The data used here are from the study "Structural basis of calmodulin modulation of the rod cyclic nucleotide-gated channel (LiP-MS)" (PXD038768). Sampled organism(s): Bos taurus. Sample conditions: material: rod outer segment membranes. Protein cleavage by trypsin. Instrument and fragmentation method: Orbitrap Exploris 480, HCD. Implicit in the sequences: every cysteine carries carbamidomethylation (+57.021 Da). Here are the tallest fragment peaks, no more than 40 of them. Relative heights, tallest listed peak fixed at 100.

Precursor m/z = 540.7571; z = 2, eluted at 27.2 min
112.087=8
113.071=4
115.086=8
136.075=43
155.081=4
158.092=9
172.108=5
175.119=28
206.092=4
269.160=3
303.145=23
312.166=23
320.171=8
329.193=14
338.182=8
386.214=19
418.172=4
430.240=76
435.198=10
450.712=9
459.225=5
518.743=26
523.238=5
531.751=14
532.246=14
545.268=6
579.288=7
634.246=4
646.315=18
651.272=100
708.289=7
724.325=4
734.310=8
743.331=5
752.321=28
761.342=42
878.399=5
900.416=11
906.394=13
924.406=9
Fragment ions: y1+ +R at 175.12 | y3+ +PG at 329.19 | y4+ +T at 430.24 | y5+ +D at 545.27 | y6+ +T at 646.32 | y7+ +D at 761.34 | y8++ +R at 459.23 | b2+ +YR at 320.17 | b3+ +D at 435.20 | b5+ +TD at 651.27 | b6+ +T at 752.32 | b8+ +PG at 906.39 | y1-NH3+ at 158.09 | y3-NH3+ at 312.17 | y7-H2O+ at 743.33 | y8-NH3+ at 900.42 | y8-NH3++ at 450.71 | b2-NH3+ at 303.15 | b3-NH3+ at 418.17 | b5-NH3+ at 634.25 | b6-H2O+ at 734.31 | a6+ at 724.33 | a8+ at 878.40 | precursor-H2O++ at 531.75 | precursor-NH3++ at 532.25 | internal PG at 155.08 | R-NH3 immonium at 112.09 | Y immonium at 136.08
First choice: YRDTDTPGR
Estimated probability: 0.99
Molecular formula: C44H69N15O17 | Calculated mass: 1079.4996 Da | Error: +0.1 ppm | Intensity explained: 84% | Bond coverage: 7 of 8 | From protein: Peripherin-2 (PRPH2, P17810) | Measured neutral mass: 1079.500 Da